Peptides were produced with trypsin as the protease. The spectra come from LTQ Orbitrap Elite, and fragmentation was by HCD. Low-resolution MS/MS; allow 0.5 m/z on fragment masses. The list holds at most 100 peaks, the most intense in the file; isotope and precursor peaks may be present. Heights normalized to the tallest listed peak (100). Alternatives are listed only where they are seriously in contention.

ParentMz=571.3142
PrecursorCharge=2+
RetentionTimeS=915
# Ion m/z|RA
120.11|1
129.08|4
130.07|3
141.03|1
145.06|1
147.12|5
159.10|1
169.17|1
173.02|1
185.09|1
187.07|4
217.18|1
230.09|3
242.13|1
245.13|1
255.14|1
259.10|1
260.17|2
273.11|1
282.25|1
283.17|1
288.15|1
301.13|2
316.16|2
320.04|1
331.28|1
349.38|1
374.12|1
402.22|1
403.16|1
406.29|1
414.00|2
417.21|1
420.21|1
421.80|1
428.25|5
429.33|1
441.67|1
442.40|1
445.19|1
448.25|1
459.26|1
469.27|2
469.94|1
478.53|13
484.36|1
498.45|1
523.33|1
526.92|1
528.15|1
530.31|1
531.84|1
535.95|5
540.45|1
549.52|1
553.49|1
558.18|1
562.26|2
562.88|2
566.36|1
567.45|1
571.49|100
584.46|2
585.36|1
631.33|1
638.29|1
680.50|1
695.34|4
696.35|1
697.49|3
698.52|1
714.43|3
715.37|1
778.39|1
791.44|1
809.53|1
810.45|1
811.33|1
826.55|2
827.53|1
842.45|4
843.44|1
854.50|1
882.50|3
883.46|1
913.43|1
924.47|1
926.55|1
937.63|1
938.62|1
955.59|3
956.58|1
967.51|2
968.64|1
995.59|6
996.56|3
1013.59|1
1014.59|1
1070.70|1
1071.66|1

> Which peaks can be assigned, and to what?
y1-18 at 129.08; y1 at 147.12; a2 at 159.10; b2-18 at 169.17; b2 at 187.07; y2 at 260.17; a3 at 288.15; b3 at 316.16; y3 at 331.28; y7^2 at 414.00; a4 at 417.21; y4 at 428.25; y4 13C at 429.33; b4 at 445.19; y8-18^2 at 469.27; y8^2 at 478.53; a5 at 530.31; y9^2 at 535.95; b5 at 558.18; prec-18^2 at 562.26; y5-18 at 566.36; y5-17 at 567.45; y5 at 584.46; y5 13C at 585.36; y6-17 at 680.50; y6 at 697.49; y6 13C at 698.52; b6 at 714.43; b6 13C at 715.37; y7-17 at 809.53; y7-17 13C at 810.45; y7 at 826.55; y7 13C at 827.53; a8 at 854.50; b8 at 882.50; b8 13C at 883.46; y8-18 at 937.63; y8-17 at 938.62; y8 at 955.59; y8 13C at 956.58; a9 at 967.51; b9 at 995.59; b9 13C at 996.56; y9 at 1070.70; y9 13C at 1071.66

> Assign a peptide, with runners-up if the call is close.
{"ADEELRPALK": "secure, 99%"}

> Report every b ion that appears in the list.
b2, b3, b4, b5, b6, b8 and b9.

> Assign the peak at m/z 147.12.
The peak at m/z 147.12 is assigned to y1, which represents the last residue (K), charge 1+.

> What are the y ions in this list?
y1, y2, y3, y4, y5, y6, y7, y8 and y9.